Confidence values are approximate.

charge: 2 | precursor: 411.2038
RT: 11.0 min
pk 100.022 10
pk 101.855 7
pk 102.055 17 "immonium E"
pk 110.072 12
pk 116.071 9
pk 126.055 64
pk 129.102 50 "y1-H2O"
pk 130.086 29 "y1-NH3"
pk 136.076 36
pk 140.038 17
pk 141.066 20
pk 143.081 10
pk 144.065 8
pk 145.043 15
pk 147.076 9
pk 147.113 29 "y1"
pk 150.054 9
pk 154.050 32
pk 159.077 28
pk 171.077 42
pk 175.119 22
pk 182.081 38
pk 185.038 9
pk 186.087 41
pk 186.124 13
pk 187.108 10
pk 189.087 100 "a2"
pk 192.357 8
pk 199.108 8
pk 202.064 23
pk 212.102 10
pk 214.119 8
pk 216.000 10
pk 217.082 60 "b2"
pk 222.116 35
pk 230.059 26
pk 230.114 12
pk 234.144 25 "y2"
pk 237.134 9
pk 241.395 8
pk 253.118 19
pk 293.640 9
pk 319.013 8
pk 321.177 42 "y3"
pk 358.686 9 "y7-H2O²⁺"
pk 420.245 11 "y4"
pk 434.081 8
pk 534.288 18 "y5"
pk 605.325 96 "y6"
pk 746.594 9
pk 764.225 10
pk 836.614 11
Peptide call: SEANVSSK [99%]
PTMs: none
Formula: C32H56N10O15
Theoretical neutral mass: 820.3927 Da
Precursor error: +0.5 ppm
Share of listed intensity explained: 41%
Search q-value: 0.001
Protein match: Bm9909, isoform c (Bm9909, A0A1I9G293)
Observed mass: 820.393 Da
Stretches of unproven order: S1-E2

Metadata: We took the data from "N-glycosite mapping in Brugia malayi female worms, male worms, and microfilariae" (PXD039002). Sample origin: Brugia malayi. Sample conditions: material: microfilariae; time: microfilariae; treatment: PNGase F deglycosylation in 18O water; extract: total tryptic peptides (no enrichment). Digestion protease: trypsin. Acquisition details: instrument Q Exactive, fragmentation HCD.